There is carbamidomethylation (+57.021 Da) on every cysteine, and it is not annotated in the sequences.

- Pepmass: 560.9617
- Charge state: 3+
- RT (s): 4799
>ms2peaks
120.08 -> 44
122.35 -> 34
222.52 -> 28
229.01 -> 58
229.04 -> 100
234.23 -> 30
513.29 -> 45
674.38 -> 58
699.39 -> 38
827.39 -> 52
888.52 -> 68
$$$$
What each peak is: 674.38 -> y6 | 888.52 -> y8 +TI | 513.29 -> y9++ +H | 699.39 -> y12++ +CLV
Top hit: EGPCLVHTITGDLLR (prob. 90%)
PTMs: only the fixed ones | Elemental formula: C72H121N21O23S | Precursor mass error: -1.9 ppm | Explained intensity: 38% | Backbone bonds with an ion: 4 of 14 | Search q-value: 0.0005 | Protein's organism: Homo sapiens | Measured neutral mass: 1679.863 Da

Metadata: The sample originates from Homo sapiens. Experimental condition: material: frontal cortex; clinical group: Alzheimer's disease. Proteins were digested with trypsin. The mass spectrometer used was Orbitrap Eclipse, with HCD as the fragmentation method.